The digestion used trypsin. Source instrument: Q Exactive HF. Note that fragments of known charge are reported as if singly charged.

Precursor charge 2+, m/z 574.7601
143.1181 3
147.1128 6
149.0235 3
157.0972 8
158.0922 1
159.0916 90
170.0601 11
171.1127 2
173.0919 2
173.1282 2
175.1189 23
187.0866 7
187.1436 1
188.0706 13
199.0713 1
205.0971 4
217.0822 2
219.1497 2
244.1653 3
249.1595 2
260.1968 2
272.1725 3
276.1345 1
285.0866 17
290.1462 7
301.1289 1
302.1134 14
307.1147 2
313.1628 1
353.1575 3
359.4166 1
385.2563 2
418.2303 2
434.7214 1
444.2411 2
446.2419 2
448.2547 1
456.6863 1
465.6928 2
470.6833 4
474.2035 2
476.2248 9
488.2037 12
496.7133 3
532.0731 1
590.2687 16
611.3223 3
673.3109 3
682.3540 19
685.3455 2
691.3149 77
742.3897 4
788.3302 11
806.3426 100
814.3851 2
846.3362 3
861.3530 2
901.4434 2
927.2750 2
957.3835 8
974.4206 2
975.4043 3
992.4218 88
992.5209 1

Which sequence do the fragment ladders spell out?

For the precursor at m/z 574.7601 in charge state 2+, the neutral mass is 1147.506 Da.

Starting from water plus a proton (19.018), the y series reads from the C-terminus:
y1 175.1189: +156.1011 = R
y2 290.1462: +115.0273 = D
y3 476.2248: +186.0786 = W
y4 590.2687: +114.0439 = N
y5 691.3149: +101.0462 = T
y6 806.3426: +115.0277 = D
y7 992.4218: +186.0792 = W
Interval from the last y ion to the full peptide (MH+): 156.09 = a gap that could be R, or G + V

Combined: {156.09}WDTNWDR. These steps give only the mass of each gap.

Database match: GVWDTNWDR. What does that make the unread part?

Gap 156.09 -> GV (156.090)
Its calculated mass is 1147.505 Da, and the precursor gives 1147.506.

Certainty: 99%
Annotation: 806.3426 (y6), 159.0916 (imm. W), 992.4218 (y7), 691.3149 (y5), 175.1189 (y1), 590.2687 (y4), 302.1134 (WD internal), 488.2037 (y7-NH3 2+), 788.3302 (y6-H2O), 476.2248 (y3), 157.0972 (b2), 290.1462 (y2), 496.7133 (y7 2+), 975.4043 (y7-NH3), 673.3109 (y5-H2O), 217.0822 (DT internal), 199.0713 (DT-H2O internal), 301.1289 (NW internal), 158.0922 (y1-NH3)